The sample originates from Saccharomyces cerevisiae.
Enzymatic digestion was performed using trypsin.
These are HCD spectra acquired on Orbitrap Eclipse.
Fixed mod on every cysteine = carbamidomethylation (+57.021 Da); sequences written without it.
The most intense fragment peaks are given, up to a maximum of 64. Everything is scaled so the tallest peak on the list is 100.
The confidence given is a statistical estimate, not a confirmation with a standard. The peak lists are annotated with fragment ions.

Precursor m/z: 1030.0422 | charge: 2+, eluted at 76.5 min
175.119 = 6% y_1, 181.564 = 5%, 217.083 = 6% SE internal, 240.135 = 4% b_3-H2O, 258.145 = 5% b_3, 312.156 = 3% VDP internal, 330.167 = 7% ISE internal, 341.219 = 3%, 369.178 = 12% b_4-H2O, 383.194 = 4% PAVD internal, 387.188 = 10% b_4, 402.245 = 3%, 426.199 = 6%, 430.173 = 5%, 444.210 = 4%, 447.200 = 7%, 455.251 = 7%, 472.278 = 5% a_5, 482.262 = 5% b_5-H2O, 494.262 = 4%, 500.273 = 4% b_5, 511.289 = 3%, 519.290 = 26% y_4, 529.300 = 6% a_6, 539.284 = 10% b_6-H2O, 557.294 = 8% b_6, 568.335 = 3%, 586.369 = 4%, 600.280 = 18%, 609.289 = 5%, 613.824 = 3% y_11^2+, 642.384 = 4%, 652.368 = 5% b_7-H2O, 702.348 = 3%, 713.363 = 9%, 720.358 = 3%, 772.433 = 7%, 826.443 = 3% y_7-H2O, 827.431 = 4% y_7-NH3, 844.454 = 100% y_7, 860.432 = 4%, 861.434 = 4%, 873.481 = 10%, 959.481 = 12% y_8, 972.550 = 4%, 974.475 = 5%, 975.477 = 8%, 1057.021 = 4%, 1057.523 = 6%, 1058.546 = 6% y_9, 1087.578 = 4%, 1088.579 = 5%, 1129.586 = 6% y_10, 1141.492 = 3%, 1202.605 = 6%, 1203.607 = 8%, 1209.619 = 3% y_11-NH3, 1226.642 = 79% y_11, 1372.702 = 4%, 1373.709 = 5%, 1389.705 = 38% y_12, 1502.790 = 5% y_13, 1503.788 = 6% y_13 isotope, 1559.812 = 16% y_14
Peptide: GISELGIYPAVDPLDSK[+42.0106]SR
Match confidence: confident
Chemical formula: C91H147N23O31 | Monoisotopic mass: 2058.0633 Da | Mass error: +3.2 ppm | Intensity explained: 69% | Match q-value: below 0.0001 | Protein match: ATP synthase subunit beta, mitochondrial (ATP2, P00830) | Species: Saccharomyces cerevisiae | Residues the ladder does not order: G1-S3, P13-D15, S16-S18